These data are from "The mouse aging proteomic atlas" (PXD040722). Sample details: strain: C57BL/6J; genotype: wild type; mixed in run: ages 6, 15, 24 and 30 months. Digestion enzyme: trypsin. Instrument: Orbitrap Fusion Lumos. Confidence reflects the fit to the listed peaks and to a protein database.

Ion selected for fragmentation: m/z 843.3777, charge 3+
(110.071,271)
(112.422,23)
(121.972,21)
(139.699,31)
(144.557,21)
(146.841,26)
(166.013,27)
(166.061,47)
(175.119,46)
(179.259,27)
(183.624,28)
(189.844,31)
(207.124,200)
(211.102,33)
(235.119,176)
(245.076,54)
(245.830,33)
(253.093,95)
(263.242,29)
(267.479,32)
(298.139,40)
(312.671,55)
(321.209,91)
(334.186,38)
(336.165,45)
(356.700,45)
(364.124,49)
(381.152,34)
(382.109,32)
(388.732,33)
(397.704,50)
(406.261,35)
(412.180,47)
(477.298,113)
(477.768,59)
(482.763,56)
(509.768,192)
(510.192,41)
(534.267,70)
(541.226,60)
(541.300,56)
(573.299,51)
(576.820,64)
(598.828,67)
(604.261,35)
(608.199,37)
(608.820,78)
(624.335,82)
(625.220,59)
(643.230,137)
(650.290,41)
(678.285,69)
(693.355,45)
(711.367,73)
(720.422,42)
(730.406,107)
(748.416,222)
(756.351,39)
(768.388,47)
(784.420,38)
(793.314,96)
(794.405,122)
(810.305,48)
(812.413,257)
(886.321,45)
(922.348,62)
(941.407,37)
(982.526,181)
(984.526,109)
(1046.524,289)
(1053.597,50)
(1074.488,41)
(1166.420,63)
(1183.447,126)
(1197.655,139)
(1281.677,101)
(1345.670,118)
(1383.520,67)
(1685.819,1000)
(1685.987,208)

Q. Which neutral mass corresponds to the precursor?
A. Subtract 1.00728 from the m/z and multiply the result by 3: 2527.111 Da.

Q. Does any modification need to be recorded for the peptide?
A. Yes, the peptide has a TMTpro tag on the N-terminus and oxidation on M3.

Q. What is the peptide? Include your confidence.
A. (tmtpro)-TAM(ox)STPHVAEPAENEHDEQD (very strong)

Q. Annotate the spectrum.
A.
1046.524	b7
110.071	imm H
812.413	b5
748.416	b5-CH4SO
982.526	b7-CH4SO
643.230	y5
1183.447	y10
794.405	b5-H2O
1345.670	b10
477.298	b2
1281.677	b10-CH4SO
624.335	b3
608.820	b9^2+
711.367	b4
534.267	int PHVAE
678.285	int PAENEH
1383.520	y12
1166.420	y10-NH3
541.226	int PAENE
625.220	y5-H2O
245.076	y2-NH3
573.299	b8^2+
412.180	int PAEN
886.321	y7
336.165	int TPH
693.355	b4-H2O
510.192	int ENEH
298.139	int AEP
334.186	int PHV
784.420	a5
406.261	b1
381.152	int NEH

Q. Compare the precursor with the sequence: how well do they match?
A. Taking 843.3771 as the calculated m/z, the error equals +0.8 ppm.

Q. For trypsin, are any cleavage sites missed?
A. The peptide contains none.